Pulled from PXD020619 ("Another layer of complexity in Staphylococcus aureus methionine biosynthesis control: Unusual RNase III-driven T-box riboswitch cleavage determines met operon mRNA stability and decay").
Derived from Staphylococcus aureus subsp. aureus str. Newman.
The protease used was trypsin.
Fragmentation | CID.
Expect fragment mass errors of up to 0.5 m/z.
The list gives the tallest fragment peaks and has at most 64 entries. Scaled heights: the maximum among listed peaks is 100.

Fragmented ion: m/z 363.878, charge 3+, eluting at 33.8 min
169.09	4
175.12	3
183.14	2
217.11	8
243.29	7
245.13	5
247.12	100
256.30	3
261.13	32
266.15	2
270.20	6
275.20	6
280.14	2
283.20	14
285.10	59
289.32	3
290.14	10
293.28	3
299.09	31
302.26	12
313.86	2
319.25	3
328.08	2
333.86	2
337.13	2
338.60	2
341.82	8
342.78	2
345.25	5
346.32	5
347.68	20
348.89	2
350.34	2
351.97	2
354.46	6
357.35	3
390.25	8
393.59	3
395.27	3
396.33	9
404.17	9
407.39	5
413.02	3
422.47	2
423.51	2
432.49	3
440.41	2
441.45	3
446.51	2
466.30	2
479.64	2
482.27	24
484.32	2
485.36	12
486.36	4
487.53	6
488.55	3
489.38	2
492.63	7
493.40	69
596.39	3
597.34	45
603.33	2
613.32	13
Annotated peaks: [(283.20, "y3 +GAK[Label:13C(6)15N(2)]"), (396.33, "y4 +I"), (493.40, "y5 +P"), (247.12, "y5^2"), (466.30, "b4"), (597.34, "b5 +M"), (299.09, "b5^2"), (347.68, "b6^2 +P"), (404.17, "b7^2 +I"), (290.14, "b5-H2O^2")]
Proposed sequence: LR[Label:13C(6)15N(4)]EGMPIGAK[Label:13C(6)15N(2)] (firm)
PTMs: a heavy SILAC label on R2 and a heavy SILAC label on K10; Formula: C34[13C]12H82N8[15N]6O13S; Calculated monoisotopic mass: 1088.6131 Da; Explained intensity: 49%; Backbone bonds with an ion: 4 of 9; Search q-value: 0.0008; Source protein: Large ribosomal subunit protein uL5 (rplE, A6QJ80); Location: 79-88; Order taken from the database: L1-G4, G8-K10